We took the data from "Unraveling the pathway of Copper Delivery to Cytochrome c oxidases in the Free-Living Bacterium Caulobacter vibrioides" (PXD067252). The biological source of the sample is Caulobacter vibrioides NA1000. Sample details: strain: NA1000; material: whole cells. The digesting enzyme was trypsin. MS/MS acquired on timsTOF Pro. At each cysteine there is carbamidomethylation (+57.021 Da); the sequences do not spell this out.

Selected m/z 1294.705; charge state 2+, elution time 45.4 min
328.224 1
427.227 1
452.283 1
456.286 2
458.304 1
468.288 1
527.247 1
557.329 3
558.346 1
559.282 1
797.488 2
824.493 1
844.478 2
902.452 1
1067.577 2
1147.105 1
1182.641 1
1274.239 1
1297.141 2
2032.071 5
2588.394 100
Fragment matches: 458.30 [y4], 844.48 [y8], 2032.07 [y21], 456.29 [b5], 557.33 [b6 +T], 824.49 [b9 +PAV], 2588.39 [parent]
Proposed sequence: ILAASTPAVSGDTVVSGFASGELVALR (60%)